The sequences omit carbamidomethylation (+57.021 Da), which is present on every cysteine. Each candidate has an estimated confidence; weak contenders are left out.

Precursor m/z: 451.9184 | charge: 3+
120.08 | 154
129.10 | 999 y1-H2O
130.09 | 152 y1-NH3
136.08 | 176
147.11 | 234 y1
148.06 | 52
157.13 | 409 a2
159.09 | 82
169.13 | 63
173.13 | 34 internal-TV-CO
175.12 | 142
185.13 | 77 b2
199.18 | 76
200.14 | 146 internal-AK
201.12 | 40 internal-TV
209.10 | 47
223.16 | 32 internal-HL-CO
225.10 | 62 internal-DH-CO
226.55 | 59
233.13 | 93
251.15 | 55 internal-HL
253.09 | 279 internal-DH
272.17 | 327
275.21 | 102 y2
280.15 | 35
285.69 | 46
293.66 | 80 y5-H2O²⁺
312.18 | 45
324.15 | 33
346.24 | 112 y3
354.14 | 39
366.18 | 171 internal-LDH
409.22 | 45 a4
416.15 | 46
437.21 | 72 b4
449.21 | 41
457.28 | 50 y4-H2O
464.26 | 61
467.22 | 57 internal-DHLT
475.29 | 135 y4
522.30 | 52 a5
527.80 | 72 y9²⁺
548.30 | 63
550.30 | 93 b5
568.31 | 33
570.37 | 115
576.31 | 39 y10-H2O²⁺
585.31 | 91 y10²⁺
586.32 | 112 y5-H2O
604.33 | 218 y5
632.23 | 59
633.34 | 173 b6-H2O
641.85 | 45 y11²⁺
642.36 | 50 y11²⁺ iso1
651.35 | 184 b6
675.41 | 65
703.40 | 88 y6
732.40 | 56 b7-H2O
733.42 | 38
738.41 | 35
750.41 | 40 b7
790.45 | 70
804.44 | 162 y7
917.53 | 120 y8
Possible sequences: {"ALDHLTVEEAKK": "50%", "AIDHLTVEEAKK": "50%"}
Observed mass: 1352.733 Da

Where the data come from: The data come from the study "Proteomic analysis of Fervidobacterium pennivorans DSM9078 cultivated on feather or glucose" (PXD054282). Material from Fervidobacterium pennivorans DSM 9078 was analysed. Sample conditions: strain: DSM 9078; genome: CP003260. The peptides come from proteins digested with trypsin. Mass spectrometer: Orbitrap Exploris 480.